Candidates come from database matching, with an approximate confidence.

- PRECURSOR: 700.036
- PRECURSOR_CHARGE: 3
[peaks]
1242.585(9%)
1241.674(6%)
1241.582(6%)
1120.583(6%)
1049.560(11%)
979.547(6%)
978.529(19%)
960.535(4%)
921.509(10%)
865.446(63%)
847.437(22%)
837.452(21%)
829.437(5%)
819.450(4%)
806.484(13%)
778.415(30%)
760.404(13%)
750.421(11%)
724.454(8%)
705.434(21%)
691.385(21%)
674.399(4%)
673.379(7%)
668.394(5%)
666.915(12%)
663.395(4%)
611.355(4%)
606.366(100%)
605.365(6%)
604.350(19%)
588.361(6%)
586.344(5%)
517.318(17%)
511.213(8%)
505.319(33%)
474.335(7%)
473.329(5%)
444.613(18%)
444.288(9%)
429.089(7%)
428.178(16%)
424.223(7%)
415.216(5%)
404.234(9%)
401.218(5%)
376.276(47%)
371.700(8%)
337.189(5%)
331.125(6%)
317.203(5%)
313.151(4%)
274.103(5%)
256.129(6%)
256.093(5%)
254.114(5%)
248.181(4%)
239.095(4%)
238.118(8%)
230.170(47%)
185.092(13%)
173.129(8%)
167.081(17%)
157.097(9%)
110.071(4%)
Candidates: {"[+229.1629]-SSLSSSSPSAGDTVTEK[+229.1629]": "99%"}
Mods: a TMT 6/10/11-plex tag on the N-terminus and a TMT 6/10/11-plex tag on K17; Share of listed intensity explained: 75%; From protein: Leucine-rich PPR motif-containing protein, mitochondrial (Lrpprc, Q5SGE0); Measured neutral mass: 2097.086 Da
Interpreted peaks: 157.097 [internal SP-CO], 167.081 [internal SP-H2O], 185.092 [internal SP], 230.170 [whole tag], 238.118 [internal PSA-H2O], 256.093 [internal GDT-H2O], 256.129 [internal PSA], 274.103 [internal GDT], 313.151 [internal PSAG], 317.203 [b1], 331.125 [internal SAGD], 376.276 [y1], 404.234 [b2], 428.178 [internal PSAGD], 505.319 [y2], 517.318 [b3], 586.344 [b4-H2O], 588.361 [y3-H2O], 604.350 [b4], 606.366 [y3], 691.385 [b5], 705.434 [y4], 750.421 [a6], 760.404 [b6-H2O], 778.415 [b6], 806.484 [y5], 837.452 [a7], 847.437 [b7-H2O], 865.446 [b7], 921.509 [y6], 978.529 [y7], 1049.560 [y8]

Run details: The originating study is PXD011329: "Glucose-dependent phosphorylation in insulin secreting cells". The sample comes from Rattus norvegicus. Sample conditions: strain: INS-1E; material: cell lysate; medium: Krebs-Ringer bicarbonate HEPES buffer; multiplexed conditions: high glucose 16.7 mM and low glucose 2.5 mM at 5, 30 and 60 min. The digest was prepared with trypsin. Acquired on LTQ Orbitrap Elite.